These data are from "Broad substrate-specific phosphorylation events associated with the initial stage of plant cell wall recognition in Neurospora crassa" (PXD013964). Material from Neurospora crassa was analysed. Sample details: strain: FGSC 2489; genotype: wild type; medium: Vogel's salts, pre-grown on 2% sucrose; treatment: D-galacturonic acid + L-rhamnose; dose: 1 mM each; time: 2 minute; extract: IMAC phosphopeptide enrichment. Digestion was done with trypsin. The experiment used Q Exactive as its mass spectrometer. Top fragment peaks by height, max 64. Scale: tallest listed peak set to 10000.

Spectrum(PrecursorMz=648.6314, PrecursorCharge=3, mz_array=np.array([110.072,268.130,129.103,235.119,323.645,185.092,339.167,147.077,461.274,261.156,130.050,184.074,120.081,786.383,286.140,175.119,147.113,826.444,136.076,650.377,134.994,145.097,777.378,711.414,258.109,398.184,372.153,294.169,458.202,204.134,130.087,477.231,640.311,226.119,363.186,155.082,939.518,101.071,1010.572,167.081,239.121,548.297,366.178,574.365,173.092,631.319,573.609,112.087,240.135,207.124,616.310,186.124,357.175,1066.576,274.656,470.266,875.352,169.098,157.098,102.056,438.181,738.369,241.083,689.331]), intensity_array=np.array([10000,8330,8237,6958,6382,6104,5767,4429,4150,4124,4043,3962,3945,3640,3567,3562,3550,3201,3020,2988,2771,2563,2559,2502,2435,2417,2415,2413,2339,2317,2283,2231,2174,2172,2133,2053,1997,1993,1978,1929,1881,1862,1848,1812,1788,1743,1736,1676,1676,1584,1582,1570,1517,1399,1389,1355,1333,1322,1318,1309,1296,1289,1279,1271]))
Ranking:
1. RHS[Phospho]NVSNPSVPHYLEQ: 90%
Elemental formula: C80H123N26O29P | Calculated mass: 1942.8687 Da | Mass error: +1.9 ppm | Share of listed intensity explained: 30% | Protein match: STF2-like protein (NCU04314, Q7S7L2) | Observed mass: 1942.872 Da | Termini: one end was not made by the enzyme
Labelled peaks:
101.071 imm. Q
102.056 imm. E
110.072 imm. H
112.087 imm. R-NH3
130.050 y1-NH3
136.076 imm. Y
147.077 y1
239.121 b4-H3PO4 2+
258.109 y2-H2O
294.169 b2
363.186 b3-H3PO4
372.153 b6-H2O 2+
398.184 PHY internal
438.181 b7 2+
477.231 b4-H3PO4
640.311 PHYLE internal
689.331 y5
777.378 b7-H3PO4
786.383 y6
875.352 b7